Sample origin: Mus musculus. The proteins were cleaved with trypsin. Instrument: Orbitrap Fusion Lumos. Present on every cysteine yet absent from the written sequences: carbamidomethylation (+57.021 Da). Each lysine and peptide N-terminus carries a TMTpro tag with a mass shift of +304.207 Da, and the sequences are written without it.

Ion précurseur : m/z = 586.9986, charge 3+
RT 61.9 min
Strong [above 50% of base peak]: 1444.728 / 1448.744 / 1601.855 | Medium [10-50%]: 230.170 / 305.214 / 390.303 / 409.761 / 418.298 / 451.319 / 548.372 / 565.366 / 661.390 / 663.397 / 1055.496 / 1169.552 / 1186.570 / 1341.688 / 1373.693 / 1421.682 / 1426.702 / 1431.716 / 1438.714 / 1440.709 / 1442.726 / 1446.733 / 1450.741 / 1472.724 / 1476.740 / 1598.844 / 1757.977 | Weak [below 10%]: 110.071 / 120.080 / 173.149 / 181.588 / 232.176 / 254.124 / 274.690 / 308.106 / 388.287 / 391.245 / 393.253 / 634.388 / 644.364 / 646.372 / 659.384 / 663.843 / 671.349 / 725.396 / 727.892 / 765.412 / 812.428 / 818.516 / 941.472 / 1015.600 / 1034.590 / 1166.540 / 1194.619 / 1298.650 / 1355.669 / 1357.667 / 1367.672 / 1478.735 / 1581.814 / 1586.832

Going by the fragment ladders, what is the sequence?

The precursor m/z of 586.9986 at charge 3+ translates to a neutral mass of 1757.974 Da.

y series (read from the C-terminus; start 19.018, water plus a proton):
y1 451.319: +432.301 = K(+304.21)
y2 548.372: +97.053 = P
y4 818.516: +270.144 = a gap, perhaps N + R
y6 1034.590: +216.074 = a gap, perhaps D + T, or E + S
y7 1194.619: +160.029 = C(+57.02)
y8 1341.688: +147.069 = F
Difference between MH+ and the last y ion: 417.29 = L/I with the terminal +304.21

Series: b; read from: N-terminus; start: a proton (1.007):
b1 418.298: +417.291 = L/I with the terminal +304.21
b2 565.366: +147.068 = F
b3 725.396: +160.030 = C(+57.02)
b4 812.428: +87.032 = S
b5 941.472: +129.044 = E

What the steps support is LFCSE<270.144>PK; they leave the rest open. L is written for L/I.

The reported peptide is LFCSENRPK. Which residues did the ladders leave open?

Gap 270.144 -> NR (270.144)
The whole peptide comes to 1757.974 Da, against 1757.974 measured.

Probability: 0.99
Marked peaks: [(548.37, "y2"), (418.30, "b1"), (1341.69, "y8"), (305.21, "tag ion"), (451.32, "y1"), (565.37, "b2"), (409.76, "y4^2+"), (390.30, "a1"), (671.35, "y8^2+"), (1194.62, "y7"), (120.08, "imm F"), (725.40, "b3"), (812.43, "b4"), (1034.59, "y6"), (274.69, "y2^2+"), (941.47, "b5"), (818.52, "y4")]